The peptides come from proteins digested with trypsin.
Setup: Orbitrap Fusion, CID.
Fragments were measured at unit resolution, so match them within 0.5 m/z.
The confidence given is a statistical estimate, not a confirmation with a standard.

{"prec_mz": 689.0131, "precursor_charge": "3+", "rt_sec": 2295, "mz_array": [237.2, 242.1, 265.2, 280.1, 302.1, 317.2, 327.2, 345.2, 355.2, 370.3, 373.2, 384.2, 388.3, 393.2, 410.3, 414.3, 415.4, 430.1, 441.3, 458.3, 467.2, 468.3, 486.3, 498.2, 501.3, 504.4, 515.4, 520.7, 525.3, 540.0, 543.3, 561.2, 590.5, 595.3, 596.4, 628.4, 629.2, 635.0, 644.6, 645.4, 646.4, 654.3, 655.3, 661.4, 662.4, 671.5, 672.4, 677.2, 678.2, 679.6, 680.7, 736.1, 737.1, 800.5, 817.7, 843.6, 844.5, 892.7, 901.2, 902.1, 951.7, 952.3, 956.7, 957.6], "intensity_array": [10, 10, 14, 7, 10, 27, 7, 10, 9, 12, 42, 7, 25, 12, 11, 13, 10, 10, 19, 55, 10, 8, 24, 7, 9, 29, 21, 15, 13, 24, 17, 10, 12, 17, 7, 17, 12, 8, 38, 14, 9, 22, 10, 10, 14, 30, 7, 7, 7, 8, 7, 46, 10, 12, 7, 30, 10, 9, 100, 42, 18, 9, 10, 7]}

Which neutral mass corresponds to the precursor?
A neutral mass of 2064.017 Da follows from (m/z − 1.00728) × 3.

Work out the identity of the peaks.
901.2	y17(2+)
736.1	y14(2+)
843.6	y16(2+)
504.4	y10(2+)
540.0	y11(2+)
654.3	y13(2+)
595.3	b5
265.2	b2
414.3	y4
590.5	y12(2+)
237.2	a2
467.2	b4
596.4	b5 iso1

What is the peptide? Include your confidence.
YTDSQYQTAPRPGADLGPK
ID confidence: confident, 99%

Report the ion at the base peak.
The ion observed at m/z 901.2 is y17(2+). It represents the last 17 residues (DSQYQTAPRPGADLGPK), charge 2+.